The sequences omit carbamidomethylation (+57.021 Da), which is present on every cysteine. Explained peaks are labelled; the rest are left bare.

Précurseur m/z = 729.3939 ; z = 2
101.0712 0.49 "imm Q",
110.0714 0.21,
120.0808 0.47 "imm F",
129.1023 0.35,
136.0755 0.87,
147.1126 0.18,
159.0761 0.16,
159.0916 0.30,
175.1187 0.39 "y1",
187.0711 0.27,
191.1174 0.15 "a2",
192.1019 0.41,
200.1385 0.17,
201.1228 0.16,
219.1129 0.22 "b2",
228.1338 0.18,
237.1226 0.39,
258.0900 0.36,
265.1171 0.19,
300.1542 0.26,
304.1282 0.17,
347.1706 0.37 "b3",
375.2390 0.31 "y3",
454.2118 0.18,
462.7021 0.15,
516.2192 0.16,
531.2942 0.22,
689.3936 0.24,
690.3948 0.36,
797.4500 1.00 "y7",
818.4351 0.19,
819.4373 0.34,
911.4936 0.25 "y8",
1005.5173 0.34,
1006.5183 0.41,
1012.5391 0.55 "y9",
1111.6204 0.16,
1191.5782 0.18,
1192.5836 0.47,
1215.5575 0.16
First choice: FAQVTNPPIDSIR
Chance of being right: 0.99
Modifications: none | Formula: C65H104N18O20 | Mass error: +4.0 ppm | Explained intensity: 34% | Cleavages seen: 7 of 12

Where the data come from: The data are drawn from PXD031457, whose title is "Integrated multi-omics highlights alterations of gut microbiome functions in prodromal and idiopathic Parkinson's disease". enzyme=trypsin. Mass spectrometer: Q Exactive HF.